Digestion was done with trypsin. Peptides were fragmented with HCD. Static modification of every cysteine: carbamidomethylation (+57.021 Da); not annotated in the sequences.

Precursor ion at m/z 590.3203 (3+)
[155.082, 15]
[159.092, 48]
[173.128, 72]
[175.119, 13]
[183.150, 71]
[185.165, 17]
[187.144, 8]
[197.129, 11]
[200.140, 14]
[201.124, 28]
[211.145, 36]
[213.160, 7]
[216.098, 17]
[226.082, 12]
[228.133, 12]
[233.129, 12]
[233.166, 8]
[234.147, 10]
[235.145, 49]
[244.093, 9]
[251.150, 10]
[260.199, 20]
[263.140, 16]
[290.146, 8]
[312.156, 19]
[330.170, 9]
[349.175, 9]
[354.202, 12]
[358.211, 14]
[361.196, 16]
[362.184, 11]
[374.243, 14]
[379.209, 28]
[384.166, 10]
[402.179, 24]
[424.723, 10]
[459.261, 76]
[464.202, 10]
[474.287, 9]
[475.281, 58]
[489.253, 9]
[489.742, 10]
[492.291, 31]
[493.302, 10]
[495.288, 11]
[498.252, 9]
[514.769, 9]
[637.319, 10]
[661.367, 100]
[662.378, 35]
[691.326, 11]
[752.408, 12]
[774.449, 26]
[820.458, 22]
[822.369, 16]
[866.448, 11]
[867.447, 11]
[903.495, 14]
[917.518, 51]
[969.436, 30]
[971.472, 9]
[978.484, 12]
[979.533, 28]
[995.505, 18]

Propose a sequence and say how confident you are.
QLHLPYNEIWTNIK - high, 99%

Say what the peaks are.
y2 +IK = 260.199, y3 +N = 374.243, y4 +T = 475.281, y5 +W = 661.367, y6 +I = 774.449, y7 +E = 903.495, b3 +QLH = 379.209, b4 +L = 492.291, b6 +PY = 752.408, b7 +N = 866.448, b8 +E = 995.505, b8^2 = 498.252, b3-18 = 361.196, b3-17 = 362.184, b4-18 = 474.287, b7-18^2 = 424.723, b8-17 = 978.484, b8-18^2 = 489.253, b8-17^2 = 489.742, WTN-18 internal = 384.166, WTN internal = 402.179, immonium W = 159.092, b7 iso1 = 867.447